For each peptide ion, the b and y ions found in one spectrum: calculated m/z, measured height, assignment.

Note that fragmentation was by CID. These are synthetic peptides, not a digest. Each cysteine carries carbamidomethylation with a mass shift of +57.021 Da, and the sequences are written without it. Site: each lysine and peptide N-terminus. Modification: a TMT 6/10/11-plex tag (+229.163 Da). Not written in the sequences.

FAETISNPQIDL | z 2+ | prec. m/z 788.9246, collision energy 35
360.213 : 1 [y3], 488.271 : 1 [y4], 577.318 : 7 [b3], 585.324 : 66 [y5], 678.366 : 13 [b4], 699.367 : 9 [y6], 791.450 : 3 [b5], 878.482 : 13 [b6], 899.483 : 1 [y8], 992.525 : 100 [b7],
1000.531 : 3 [y9], 1217.636 : 7 [b9]

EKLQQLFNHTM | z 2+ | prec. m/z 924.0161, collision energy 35
359.213 : 4 [b1], 388.165 : 7 [y3], 502.208 : 7 [y4], 543.340 : 14 [b5^2+], 599.882 : 18 [b6^2+], 649.276 : 7 [y5], 673.416 : 29 [b7^2+], 716.471 : 11 [b2], 730.437 : 46 [b8^2+], 744.913 : 7 [y10^2+],
762.360 : 11 [y6], 798.967 : 100 [b9^2+], 829.555 : 11 [b3], 849.491 : 71 [b10^2+], 890.419 : 14 [y7], 957.613 : 18 [b4], 1085.672 : 21 [b5], 1131.562 : 4 [y9], 1198.756 : 32 [b6], 1345.824 : 32 [b7],
1459.867 : 32 [b8], 1488.819 : 4 [y10]

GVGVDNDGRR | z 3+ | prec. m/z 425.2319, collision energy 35
175.119 : 17 [y1], 194.624 : 64 [y3^2+], 252.138 : 4 [y4^2+], 287.192 : 3 [b1], 309.159 : 100 [y5^2+], 331.220 : 3 [y2], 366.673 : 8 [y6^2+], 386.260 : 18 [b2], 388.242 : 7 [y3], 443.282 : 22 [b3],
444.718 : 4 [y8^2+], 494.252 : 3 [y9^2+], 503.268 : 2 [y4], 542.350 : 11 [b4], 550.288 : 21 [b9^2+], 657.377 : 49 [b5], 732.338 : 1 [y6], 771.420 : 1 [b6], 886.447 : 19 [b7]

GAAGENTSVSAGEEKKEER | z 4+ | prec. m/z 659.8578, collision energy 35
287.192 : 2 [b1], 304.162 : 18 [y2], 358.229 : 8 [b2], 429.266 : 22 [b3], 433.204 : 10 [y3], 469.273 : 2 [y7^3+], 486.287 : 16 [b4], 574.364 : 29 [y5^2+], 615.330 : 43 [b5], 638.885 : 5 [y6^2+],
717.715 : 1 [y15^3+], 729.373 : 26 [b6], 731.917 : 34 [y8^2+], 767.435 : 26 [y9^2+], 784.080 : 3 [y18^3+], 810.951 : 100 [y10^2+], 821.437 : 61 [b18^3+], 830.421 : 9 [b7], 860.486 : 41 [y11^2+], 904.002 : 68 [y12^2+],
917.453 : 13 [b8], 954.526 : 16 [y13^2+], 1011.547 : 2 [y14^2+], 1016.521 : 2 [b9], 1104.579 : 2 [y16^2+], 1360.654 : 2 [b13], 1489.697 : 1 [b14]

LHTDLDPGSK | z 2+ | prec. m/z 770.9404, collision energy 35
343.254 : 4 [b1], 376.276 : 4 [y1], 462.753 : 2 [b6^2+], 480.313 : 4 [b2], 520.329 : 1 [y3], 581.361 : 7 [b3], 583.306 : 2 [b9^2+], 599.817 : 7 [y9^2+], 617.382 : 100 [y4], 696.388 : 23 [b4],
732.409 : 5 [y5], 809.472 : 4 [b5], 845.493 : 10 [y6], 924.499 : 81 [b6], 960.520 : 3 [y7], 1061.568 : 3 [y8], 1165.605 : 2 [b9], 1198.627 : 4 [y9]

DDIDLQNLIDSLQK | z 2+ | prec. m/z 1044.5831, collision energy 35
345.197 : 11 [b1], 376.276 : 18 [y1], 460.224 : 44 [b2], 504.334 : 15 [y2], 573.308 : 14 [b3], 617.418 : 9 [y3], 688.335 : 100 [b4], 704.450 : 100 [y4], 758.433 : 3 [y11^2+], 801.419 : 19 [b5],
819.477 : 37 [y5], 929.478 : 25 [b6], 932.561 : 23 [y6], 1156.605 : 26 [b8], 1159.688 : 22 [y8], 1269.689 : 25 [b9], 1287.747 : 14 [y9], 1384.716 : 74 [b10], 1400.831 : 63 [y10], 1471.748 : 5 [b11],
1515.858 : 9 [y11], 1584.832 : 2 [b12], 1628.942 : 14 [y12], 1712.890 : 7 [b13], 1743.969 : 7 [y13]

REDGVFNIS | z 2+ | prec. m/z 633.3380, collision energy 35
344.185 : 6 [b4^2+], 386.271 : 6 [b1], 393.719 : 4 [b5^2+], 467.253 : 10 [b6^2+], 480.245 : 2 [y4], 515.314 : 13 [b2], 524.275 : 100 [b7^2+], 580.817 : 82 [b8^2+], 687.362 : 1 [b4], 786.431 : 6 [b5],
933.499 : 6 [b6], 1047.542 : 14 [b7]

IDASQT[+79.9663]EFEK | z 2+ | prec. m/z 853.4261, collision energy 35
343.254 : 17 [b1], 376.276 : 47 [y1], 458.281 : 100 [b2], 505.318 : 18 [y2], 529.318 : 22 [b3], 589.271 : 3 [y7^2+], 616.350 : 13 [b4], 624.789 : 6 [y8^2+], 652.387 : 39 [y3], 682.303 : 3 [y9^2+],
744.409 : 23 [b5], 781.429 : 100 [y4], 925.423 : 2 [b6], 962.443 : 8 [y5], 1054.466 : 5 [b7], 1177.534 : 17 [y7], 1201.534 : 20 [b8], 1248.571 : 53 [y8], 1330.577 : 24 [b9], 1363.598 : 9 [y9]

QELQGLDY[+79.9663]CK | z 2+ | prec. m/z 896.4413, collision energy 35
358.229 : 21 [b1], 376.276 : 47 [y1], 487.271 : 50 [b2], 504.227 : 8 [y5^2+], 532.738 : 2 [y6^2+], 536.306 : 11 [y2], 600.355 : 42 [b3], 653.309 : 6 [y8^2+], 717.831 : 3 [y9^2+], 728.414 : 73 [b4],
779.336 : 100 [y3], 785.435 : 28 [b5], 898.520 : 5 [b6], 1007.447 : 8 [y5], 1013.547 : 95 [b7], 1064.469 : 70 [y6], 1192.527 : 1 [y7], 1256.576 : 11 [b8], 1305.611 : 36 [y8], 1416.607 : 43 [b9],
1434.654 : 11 [y9]

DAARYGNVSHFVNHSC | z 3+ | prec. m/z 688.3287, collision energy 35
266.081 : 7 [y2], 322.190 : 4 [b4^2+], 345.197 : 9 [b1], 403.139 : 7 [y3], 403.722 : 4 [b5^2+], 489.254 : 7 [b7^2+], 517.182 : 16 [y4], 538.788 : 7 [b8^2+], 582.304 : 11 [b9^2+], 600.764 : 96 [y10^2+],
616.251 : 7 [y5], 629.275 : 42 [y11^2+], 643.372 : 9 [b4], 650.833 : 56 [b10^2+], 710.807 : 11 [y12^2+], 724.368 : 53 [b11^2+], 763.319 : 9 [y6], 773.902 : 79 [b12^2+], 788.857 : 2 [y13^2+], 806.436 : 4 [b5],
824.376 : 4 [y14^2+], 830.923 : 100 [b13^2+], 859.894 : 9 [y15^2+], 863.457 : 2 [b6], 900.378 : 46 [y7]

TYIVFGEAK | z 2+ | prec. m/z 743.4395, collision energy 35
331.218 : 18 [b1], 376.276 : 19 [y1], 447.313 : 51 [y2], 494.281 : 49 [b2], 576.355 : 12 [y3], 578.334 : 2 [y8^2+], 607.365 : 84 [b3], 633.377 : 71 [y4], 706.434 : 88 [b4], 780.445 : 100 [y5],
853.502 : 42 [b5], 879.514 : 86 [y6], 910.524 : 14 [b6], 992.598 : 38 [y7], 1039.566 : 39 [b7], 1110.603 : 15 [b8], 1155.661 : 33 [y8]

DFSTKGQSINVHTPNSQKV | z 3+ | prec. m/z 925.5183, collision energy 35
345.197 : 27 [b1], 345.721 : 2 [y4^2+], 451.269 : 2 [y6^2+], 475.344 : 8 [y2], 492.266 : 4 [b2], 501.793 : 4 [y7^2+], 519.305 : 1 [b5^2+], 547.816 : 5 [b6^2+], 570.322 : 6 [y8^2+], 579.298 : 1 [b3],
603.403 : 5 [y3], 611.845 : 9 [b7^2+], 619.856 : 2 [y9^2+], 655.361 : 16 [b8^2+], 676.878 : 4 [y10^2+], 680.345 : 4 [b4], 690.435 : 15 [y4], 711.903 : 15 [b9^2+], 733.420 : 6 [y11^2+], 768.925 : 95 [b10^2+],
804.478 : 41 [y5], 818.459 : 93 [b11^2+], 840.965 : 5 [y13^2+], 869.476 : 8 [y14^2+], 886.988 : 72 [b12^2+], 901.530 : 100 [y6], 937.512 : 14 [b13^2+], 986.039 : 5 [b14^2+], 1002.578 : 36 [y7], 1037.603 : 6 [b5],
1043.060 : 2 [b15^2+], 1048.105 : 2 [y15^2+], 1086.576 : 2 [b16^2+], 1094.625 : 2 [b6], 1139.637 : 24 [y8], 1142.145 : 6 [y17^2+], 1150.605 : 4 [b17^2+], 1215.679 : 14 [y18^2+], 1222.683 : 5 [b7], 1238.705 : 5 [y9],
1309.715 : 29 [b8], 1352.748 : 5 [y10], 1422.799 : 6 [b9], 1536.842 : 5 [b10], 1552.865 : 1 [y12], 1635.911 : 7 [b11]